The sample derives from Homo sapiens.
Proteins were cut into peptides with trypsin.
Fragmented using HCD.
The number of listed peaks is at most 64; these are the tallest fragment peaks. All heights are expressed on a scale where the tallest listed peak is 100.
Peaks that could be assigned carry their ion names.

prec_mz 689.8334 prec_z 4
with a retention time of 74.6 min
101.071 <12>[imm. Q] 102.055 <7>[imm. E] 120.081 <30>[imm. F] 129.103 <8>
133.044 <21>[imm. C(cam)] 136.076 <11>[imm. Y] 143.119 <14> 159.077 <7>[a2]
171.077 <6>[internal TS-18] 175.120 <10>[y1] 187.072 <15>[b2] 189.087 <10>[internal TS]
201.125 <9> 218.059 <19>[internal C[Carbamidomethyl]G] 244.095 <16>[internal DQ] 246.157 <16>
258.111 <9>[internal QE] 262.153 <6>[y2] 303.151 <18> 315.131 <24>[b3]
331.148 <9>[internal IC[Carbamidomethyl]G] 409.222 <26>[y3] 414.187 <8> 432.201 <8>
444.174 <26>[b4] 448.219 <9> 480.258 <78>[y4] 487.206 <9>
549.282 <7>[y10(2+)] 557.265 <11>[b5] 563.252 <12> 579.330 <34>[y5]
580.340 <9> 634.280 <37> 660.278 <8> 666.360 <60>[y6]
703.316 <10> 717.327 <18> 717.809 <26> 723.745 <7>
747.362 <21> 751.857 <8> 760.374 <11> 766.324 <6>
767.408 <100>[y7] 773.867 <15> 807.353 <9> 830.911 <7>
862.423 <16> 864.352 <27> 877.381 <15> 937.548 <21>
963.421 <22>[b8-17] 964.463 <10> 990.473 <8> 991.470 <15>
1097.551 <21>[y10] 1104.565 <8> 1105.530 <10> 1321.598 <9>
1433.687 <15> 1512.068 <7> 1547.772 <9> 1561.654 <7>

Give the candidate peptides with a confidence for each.
ADQELLM[Oxidation]YSHDNIIC[Carbamidomethyl]GITSVAFSR
Chance of being right: 99%

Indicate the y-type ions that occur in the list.
y1, y2, y3, y4, y5, y6, y7 and y10.

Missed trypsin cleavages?
None.

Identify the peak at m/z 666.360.
m/z 666.360 is labelled y6, which refers to the last 6 residues (SVAFSR), charge 1+.

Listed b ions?
b2, b3, b4 and b5.